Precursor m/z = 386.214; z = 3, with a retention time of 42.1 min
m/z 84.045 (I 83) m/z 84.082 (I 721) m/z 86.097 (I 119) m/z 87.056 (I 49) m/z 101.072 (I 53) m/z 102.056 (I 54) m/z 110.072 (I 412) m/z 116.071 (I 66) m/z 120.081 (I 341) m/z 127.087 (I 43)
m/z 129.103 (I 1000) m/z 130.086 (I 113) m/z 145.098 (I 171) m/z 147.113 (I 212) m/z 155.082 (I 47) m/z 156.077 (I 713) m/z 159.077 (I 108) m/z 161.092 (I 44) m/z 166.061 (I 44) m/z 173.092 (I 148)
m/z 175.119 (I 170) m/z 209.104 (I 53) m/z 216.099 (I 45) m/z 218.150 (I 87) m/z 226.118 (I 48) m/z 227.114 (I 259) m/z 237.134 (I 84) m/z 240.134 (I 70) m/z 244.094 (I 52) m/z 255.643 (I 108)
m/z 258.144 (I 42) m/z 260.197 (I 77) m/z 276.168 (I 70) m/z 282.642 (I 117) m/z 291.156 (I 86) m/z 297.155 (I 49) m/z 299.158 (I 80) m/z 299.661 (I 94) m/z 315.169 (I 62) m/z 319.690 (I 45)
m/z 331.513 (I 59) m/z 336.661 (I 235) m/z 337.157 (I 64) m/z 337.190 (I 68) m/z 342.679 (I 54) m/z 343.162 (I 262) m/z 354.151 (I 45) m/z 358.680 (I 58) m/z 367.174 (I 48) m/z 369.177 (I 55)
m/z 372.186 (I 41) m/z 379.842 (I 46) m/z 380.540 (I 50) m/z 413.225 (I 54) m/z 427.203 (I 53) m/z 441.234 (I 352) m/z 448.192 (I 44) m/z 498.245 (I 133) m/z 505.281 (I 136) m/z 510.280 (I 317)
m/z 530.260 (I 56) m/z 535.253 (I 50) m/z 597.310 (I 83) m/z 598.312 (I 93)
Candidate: FKNEKPHTR
Posterior probability: 99%
Modifications: none
Formula: C51H81N17O14
Explained intensity: 35%
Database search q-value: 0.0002
Order not fixed by the main ion series: N3-E4
Assigned peaks: Imm-E-18 (84.045), Imm-K-17 (84.082), Imm-N (87.056), Imm-E (102.056), Imm-H (110.072), Imm-F (120.081), y1 (175.119), y4^2 (255.643), b2 (276.168), y5^2 (319.690), y8^3 (337.190), int KNE (372.186), prec-17^3 (380.540), y3 (413.225), b7^2 (441.234), y8^2 (505.281), y4 (510.280)

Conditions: The sample derives from Saccharomyces cerevisiae. Sample conditions: treatment: anti-FLAG pull-down (bait Xrn1-FLAG); extract: SDS-PAGE in-gel tryptic digest. The sample was digested using trypsin. The peptide ions were fragmented by HCD; the mass spectrometer was Q Exactive.